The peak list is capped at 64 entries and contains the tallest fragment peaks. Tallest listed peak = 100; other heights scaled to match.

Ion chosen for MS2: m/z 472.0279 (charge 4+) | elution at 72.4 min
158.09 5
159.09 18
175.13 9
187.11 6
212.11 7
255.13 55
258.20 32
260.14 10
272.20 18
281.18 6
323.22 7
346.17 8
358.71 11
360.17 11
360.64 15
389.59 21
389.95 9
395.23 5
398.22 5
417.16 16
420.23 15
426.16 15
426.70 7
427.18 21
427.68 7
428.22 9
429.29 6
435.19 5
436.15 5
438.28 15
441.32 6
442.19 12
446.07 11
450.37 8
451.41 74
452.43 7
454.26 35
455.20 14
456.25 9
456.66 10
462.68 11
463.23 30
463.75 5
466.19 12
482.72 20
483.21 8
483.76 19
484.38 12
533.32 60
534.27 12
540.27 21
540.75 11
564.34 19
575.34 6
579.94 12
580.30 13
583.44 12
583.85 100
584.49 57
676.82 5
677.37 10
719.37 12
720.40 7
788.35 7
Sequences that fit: {"[TMTpro]-DLWSLLHHQK[TMTpro]": 0.99}
Modifications: a TMTpro tag on the N-terminus and a TMTpro tag on K10 | Error: -2.2 ppm | Matched intensity: 33%
Annotation: 159.09 Imm-W; 420.23 b1; 451.41 y1; 452.43 y1 iso1; 533.32 b2; 534.27 b2 iso1; 540.27 y6^2; 583.85 y7^2; 677.37 y8^2; 719.37 b3; 720.40 b3 iso1; 788.35 b4-18

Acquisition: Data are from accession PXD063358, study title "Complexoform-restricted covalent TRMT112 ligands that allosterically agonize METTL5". The sample originates from Homo sapiens. Proteolysis: trypsin. Spectra were acquired by CID fragmentation. Low-resolution MS/MS; allow 0.5 m/z on fragment masses.